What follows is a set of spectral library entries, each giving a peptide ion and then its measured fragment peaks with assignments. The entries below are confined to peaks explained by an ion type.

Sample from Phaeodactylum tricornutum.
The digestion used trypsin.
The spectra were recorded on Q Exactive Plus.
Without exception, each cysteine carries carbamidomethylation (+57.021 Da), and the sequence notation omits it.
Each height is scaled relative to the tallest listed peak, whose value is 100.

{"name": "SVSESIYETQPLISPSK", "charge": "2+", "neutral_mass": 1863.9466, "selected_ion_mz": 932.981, "peak_list": [[129.102, 29, "y1-H2O"], [130.085, 7, "y1-NH3"], [136.075, 27, "imm(Y)"], [147.112, 12, "y1"], [159.112, 46, "a2"], [173.128, 13, "internal-SI-CO"], [185.091, 12, "internal-SP"], [187.107, 35, "b2"], [189.086, 6, "internal-SE-CO"], [199.071, 14, "internal-SE-H2O"], [201.122, 11, "internal-SI"], [217.082, 29, "internal-SE"], [234.144, 15, "y2"], [256.128, 17, "b3-H2O"], [274.139, 9, "b3"], [286.102, 32, "internal-SES-H2O"], [293.111, 12, "internal-YE"], [304.113, 29, "internal-SES"], [331.196, 55, "y3"], [418.228, 100, "y4"], [472.201, 13, "b5-H2O"], [531.312, 17, "y5"], [741.449, 74, "y7"], [852.479, 13, "y8-NH3"], [970.551, 32, "y9"], [1099.589, 30, "y10"], [1262.655, 63, "y11"], [1375.731, 12, "y12"], [1462.777, 16, "y13"]]}
Assignment confidence: 99%